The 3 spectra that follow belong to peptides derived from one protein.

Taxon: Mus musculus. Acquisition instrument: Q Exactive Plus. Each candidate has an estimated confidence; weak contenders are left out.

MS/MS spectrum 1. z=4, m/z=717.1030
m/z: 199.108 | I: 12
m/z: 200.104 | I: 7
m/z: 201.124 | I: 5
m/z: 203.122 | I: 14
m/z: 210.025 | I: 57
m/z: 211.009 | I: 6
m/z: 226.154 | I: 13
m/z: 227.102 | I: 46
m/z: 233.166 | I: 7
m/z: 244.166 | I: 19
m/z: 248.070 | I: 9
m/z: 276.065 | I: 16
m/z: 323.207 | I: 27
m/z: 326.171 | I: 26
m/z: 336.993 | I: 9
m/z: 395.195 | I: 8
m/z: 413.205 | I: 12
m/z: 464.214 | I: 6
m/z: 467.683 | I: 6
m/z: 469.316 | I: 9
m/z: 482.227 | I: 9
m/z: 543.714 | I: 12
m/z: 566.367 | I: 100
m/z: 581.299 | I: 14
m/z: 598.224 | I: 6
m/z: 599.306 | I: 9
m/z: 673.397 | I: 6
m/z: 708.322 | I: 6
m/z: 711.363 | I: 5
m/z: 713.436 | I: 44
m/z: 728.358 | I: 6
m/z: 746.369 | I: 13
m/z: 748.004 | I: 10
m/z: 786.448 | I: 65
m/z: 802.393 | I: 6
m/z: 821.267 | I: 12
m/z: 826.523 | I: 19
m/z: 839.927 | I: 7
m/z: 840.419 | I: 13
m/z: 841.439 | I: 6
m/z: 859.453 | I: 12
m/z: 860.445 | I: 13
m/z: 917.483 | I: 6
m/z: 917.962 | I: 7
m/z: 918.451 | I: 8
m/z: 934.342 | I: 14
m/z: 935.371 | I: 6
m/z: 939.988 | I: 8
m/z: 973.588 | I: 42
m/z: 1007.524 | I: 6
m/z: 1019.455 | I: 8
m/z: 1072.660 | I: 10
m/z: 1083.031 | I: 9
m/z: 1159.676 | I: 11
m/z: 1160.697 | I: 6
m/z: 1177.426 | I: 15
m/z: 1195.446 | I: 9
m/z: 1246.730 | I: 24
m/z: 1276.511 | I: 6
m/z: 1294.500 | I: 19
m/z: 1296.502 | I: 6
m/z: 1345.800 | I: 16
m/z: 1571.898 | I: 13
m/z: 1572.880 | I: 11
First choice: DCGC(+57.02)KPC(+57.02)IC(+57.02)TVPEVSSVFIFPPKPK
Probability correct: 99%
Close rivals: none
What each peak is: 199.108 [internal PE-CO], 201.124 [internal TV], 226.154 [y2-H2O+], 227.102 [internal PE], 244.166 [y2+], 248.070 [a3+], 276.065 [b3+], 323.207 [internal PPK], 326.171 [internal VPE], 413.205 [internal PEVS], 467.683 [b8++], 469.316 [y4+], 566.367 [y5+], 598.224 [b10++], 599.306 [internal PEVSSV], 673.397 [y12++], 713.436 [y6+], 786.448 [y14++], 821.267 [b7+], 826.523 [y7+], 934.342 [b8+], 973.588 [y8+], 1072.660 [y9+], 1159.676 [y10+], 1160.697 [y10+ isotope], 1177.426 [b10-H2O+], 1195.446 [b10+], 1246.730 [y11+], 1276.511 [b11-H2O+], 1294.500 [b11+], 1345.800 [y12+], 1571.898 [y14+], 1572.880 [y14+ isotope]

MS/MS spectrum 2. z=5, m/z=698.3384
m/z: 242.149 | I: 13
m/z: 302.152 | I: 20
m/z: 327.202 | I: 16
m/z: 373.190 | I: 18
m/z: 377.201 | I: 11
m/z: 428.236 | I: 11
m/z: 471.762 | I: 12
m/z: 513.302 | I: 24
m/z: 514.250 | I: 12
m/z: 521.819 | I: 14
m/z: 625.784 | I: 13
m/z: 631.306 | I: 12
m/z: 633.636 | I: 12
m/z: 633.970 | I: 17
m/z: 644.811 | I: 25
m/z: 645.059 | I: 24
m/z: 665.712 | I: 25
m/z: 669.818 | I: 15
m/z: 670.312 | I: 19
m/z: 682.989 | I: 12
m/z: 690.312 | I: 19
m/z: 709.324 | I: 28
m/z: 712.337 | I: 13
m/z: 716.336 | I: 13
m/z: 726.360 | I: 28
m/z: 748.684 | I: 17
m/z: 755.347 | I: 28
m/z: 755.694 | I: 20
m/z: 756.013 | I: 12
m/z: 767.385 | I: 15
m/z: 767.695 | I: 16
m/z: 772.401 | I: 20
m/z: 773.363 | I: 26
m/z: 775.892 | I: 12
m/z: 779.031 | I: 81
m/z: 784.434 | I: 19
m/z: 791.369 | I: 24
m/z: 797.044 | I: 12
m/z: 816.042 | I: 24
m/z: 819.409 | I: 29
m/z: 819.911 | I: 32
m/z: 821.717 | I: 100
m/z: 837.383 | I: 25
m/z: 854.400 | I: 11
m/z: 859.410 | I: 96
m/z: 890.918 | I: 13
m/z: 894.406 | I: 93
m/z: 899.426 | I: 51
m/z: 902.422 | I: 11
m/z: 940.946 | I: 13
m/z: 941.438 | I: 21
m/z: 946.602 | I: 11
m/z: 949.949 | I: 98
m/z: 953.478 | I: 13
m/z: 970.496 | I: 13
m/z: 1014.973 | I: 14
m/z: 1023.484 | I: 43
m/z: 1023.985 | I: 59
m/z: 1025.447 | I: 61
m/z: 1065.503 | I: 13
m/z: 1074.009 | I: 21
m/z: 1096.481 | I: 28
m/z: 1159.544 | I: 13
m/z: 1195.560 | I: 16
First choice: LNVQKSNWEAGNTFTC(+57.02)SVLHEGLHNHHTEK
Probability correct: 99%
Close rivals: none
What each peak is: 327.202 [b3+], 377.201 [y3+], 633.636 [y16+++], 633.970 [y16+++ isotope], 669.818 [y11++], 670.312 [y11++ isotope], 716.336 [y18+++], 726.360 [y12++], 773.363 [y20+++], 775.892 [y13++], 784.434 [b7+], 797.044 [y21+++], 819.409 [y14++], 819.911 [y14++ isotope], 890.918 [y15-NH3++], 899.426 [y15++], 902.422 [y7+], 940.946 [y16-H2O++], 941.438 [y16-NH3++], 949.949 [y16++], 953.478 [b8-NH3+], 1014.973 [y17-NH3++], 1023.484 [y17++], 1023.985 [y17++ isotope], 1065.503 [y18-NH3++], 1074.009 [y18++], 1159.544 [y20++]

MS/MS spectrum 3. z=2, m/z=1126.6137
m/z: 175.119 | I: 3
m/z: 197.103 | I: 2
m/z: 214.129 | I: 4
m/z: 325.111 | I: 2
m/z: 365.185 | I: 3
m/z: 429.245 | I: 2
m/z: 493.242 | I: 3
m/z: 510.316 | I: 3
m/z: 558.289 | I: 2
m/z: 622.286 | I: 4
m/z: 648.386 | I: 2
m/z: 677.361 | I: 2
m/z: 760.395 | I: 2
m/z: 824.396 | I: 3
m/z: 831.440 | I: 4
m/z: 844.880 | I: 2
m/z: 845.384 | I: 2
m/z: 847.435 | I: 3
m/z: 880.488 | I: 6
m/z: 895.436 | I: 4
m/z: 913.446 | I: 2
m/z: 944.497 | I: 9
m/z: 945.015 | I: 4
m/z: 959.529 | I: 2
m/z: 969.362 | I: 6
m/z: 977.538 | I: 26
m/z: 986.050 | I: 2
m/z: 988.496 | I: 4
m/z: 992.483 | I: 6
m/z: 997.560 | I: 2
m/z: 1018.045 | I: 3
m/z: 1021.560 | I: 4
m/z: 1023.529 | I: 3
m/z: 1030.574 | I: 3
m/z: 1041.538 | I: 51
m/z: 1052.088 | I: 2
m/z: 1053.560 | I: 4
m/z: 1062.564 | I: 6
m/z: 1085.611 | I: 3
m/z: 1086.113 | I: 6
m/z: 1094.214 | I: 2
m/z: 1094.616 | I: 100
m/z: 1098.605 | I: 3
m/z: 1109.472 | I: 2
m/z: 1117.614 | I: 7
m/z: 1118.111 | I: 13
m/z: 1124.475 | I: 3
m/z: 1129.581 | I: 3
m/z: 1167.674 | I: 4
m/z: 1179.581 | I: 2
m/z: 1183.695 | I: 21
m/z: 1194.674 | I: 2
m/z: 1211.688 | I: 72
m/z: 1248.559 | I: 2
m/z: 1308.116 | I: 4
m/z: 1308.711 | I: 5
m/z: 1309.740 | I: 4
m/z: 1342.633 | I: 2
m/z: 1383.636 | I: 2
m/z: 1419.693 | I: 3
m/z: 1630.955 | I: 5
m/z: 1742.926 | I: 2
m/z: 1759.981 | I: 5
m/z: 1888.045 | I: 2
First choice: GRPKAPQVYTIPPPKEQM(+15.99)AK
Probability correct: 99%
Close rivals: none
What each peak is: 197.103 [b2-NH3+], 214.129 [b2+], 365.185 [y3+], 429.245 [y4-CH4SO+], 493.242 [y4+], 510.316 [b5+], 558.289 [y5-CH4SO+], 622.286 [y5+], 677.361 [internal PPPKEQ], 847.435 [y7+], 880.488 [b16++], 944.497 [y8+], 977.538 [y9-CH4SO+], 997.560 [b9+], 1018.045 [b18++], 1023.529 [y9-H2O+], 1041.538 [y9+], 1053.560 [b19++], 1094.616 [prec-CH4SO++], 1098.605 [b10+], 1117.614 [prec-H2O++], 1118.111 [prec-NH3++], 1183.695 [a11+], 1194.674 [b11-NH3+], 1211.688 [b11+], 1630.955 [b15+], 1742.926 [y15+], 1759.981 [b16+], 1888.045 [b17+]

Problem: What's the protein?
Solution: Ig gamma-1 chain C region, membrane-bound form (Ighg1, P01869).

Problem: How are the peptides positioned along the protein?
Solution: DCGCKPCICTVPEVSSVFIFPPKPK (101-125), GRPKAPQVYTIPPPKEQMAK (218-237), LNVQKSNWEAGNTFTCSVLHEGLHNHHTEK (287-316).

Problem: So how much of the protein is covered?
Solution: 75 of the 393 residues, or 19%.